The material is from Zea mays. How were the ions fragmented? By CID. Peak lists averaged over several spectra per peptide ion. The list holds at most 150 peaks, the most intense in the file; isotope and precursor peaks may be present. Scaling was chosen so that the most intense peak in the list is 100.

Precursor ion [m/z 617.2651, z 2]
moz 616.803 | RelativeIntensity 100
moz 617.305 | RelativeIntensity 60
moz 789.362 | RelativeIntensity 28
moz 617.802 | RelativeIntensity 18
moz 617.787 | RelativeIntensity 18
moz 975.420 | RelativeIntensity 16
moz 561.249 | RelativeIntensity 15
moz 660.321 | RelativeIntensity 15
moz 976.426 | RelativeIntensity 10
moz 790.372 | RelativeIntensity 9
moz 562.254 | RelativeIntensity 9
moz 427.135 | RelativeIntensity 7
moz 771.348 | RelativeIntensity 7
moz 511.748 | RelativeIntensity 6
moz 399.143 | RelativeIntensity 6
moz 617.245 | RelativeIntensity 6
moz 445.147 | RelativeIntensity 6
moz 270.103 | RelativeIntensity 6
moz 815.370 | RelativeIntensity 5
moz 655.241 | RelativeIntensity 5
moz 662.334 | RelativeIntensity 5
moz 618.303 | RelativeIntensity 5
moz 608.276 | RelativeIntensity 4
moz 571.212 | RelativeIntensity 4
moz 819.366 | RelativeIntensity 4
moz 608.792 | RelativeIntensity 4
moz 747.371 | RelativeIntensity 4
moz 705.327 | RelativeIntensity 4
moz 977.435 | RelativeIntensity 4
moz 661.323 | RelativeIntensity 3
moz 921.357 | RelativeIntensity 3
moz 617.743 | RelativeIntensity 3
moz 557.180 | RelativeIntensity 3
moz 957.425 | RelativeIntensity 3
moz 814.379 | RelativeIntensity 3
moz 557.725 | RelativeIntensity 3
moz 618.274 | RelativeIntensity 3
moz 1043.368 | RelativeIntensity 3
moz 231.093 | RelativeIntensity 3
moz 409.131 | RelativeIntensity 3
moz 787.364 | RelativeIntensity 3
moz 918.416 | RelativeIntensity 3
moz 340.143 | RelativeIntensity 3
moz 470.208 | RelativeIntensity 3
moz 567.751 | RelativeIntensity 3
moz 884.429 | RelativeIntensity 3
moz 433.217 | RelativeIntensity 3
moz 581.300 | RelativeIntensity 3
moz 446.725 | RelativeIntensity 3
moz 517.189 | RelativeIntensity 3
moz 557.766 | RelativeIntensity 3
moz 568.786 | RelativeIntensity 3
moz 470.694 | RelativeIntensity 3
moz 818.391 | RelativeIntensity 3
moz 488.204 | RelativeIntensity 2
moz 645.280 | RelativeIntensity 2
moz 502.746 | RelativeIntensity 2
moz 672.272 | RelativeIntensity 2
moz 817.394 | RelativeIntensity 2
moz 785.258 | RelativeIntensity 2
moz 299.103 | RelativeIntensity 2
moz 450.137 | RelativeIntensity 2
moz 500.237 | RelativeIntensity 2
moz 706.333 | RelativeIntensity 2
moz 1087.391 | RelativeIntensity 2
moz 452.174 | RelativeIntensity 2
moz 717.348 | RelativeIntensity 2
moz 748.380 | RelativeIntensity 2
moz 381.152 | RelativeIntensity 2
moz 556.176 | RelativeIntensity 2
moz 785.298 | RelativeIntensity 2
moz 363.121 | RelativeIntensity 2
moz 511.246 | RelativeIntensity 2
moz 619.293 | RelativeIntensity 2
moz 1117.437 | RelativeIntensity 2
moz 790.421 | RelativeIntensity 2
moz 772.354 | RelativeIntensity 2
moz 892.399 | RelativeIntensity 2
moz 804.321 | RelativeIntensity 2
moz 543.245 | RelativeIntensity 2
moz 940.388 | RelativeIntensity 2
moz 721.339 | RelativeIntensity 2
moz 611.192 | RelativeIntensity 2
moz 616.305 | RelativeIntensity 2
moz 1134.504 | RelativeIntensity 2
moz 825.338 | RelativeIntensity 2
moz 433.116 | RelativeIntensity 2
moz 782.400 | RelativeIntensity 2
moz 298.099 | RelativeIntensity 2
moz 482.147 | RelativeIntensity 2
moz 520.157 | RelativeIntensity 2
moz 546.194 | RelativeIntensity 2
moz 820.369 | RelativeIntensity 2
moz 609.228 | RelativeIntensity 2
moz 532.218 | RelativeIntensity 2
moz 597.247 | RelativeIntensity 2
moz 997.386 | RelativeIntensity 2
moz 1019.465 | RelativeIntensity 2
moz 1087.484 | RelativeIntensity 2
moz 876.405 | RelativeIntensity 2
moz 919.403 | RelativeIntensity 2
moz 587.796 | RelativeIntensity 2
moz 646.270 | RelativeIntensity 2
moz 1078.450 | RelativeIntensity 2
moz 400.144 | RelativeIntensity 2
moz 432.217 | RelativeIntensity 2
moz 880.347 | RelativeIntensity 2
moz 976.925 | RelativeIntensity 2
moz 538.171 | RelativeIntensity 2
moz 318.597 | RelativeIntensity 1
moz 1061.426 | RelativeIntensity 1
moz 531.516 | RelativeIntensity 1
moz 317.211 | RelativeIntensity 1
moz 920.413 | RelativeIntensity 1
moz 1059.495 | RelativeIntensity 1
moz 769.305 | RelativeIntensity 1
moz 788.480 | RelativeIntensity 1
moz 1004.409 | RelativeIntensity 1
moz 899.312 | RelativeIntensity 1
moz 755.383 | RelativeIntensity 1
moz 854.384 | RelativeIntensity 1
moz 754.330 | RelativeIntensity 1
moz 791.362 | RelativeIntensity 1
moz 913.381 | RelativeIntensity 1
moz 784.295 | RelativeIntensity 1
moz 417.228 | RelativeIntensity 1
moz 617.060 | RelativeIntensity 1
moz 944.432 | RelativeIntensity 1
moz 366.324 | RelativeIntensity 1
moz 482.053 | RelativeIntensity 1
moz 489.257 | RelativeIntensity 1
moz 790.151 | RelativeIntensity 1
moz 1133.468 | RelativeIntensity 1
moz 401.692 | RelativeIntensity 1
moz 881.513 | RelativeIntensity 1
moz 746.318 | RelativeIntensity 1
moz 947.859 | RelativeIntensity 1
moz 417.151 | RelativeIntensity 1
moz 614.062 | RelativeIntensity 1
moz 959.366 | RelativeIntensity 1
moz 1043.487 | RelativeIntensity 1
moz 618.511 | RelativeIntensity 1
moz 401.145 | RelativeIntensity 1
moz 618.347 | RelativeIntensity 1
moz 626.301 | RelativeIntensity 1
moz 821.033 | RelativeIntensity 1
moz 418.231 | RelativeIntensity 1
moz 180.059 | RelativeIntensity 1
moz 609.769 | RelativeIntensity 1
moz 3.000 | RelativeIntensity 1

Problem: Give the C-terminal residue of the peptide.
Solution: R, arginine.

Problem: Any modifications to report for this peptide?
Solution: The answer is no.

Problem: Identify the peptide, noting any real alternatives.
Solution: EEGEEVEEQR
Posterior probability: 0.99

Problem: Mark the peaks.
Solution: y3 (432.217); y4 (561.249); y5 (660.321); y6 (789.362); y7 (918.416); y8 (975.420); y8++ (488.204); b4 (445.147); y4-H2O (543.245); y6-H2O (771.348); y8-H2O (957.425); b3-H2O (298.099); b4-H2O (427.135); b5-H2O (556.176); b6-H2O (655.241); b7-H2O (784.295); a2 (231.093); a4 (417.151); p++ (617.245); y4 isotope (562.254); p++ isotope (617.743); y5 isotope (661.323); y6-H2O isotope (772.354); y6 isotope (790.372); y6 2nd isotope (791.362); y8 isotope (976.426); y8 2nd isotope (977.435)

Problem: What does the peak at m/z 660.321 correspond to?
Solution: m/z 660.321 corresponds to y5, i.e. the last 5 residues (VEEQR), charge 1+.

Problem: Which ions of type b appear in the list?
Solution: b4.

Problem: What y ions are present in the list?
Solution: y3, y4, y5, y6, y7 and y8.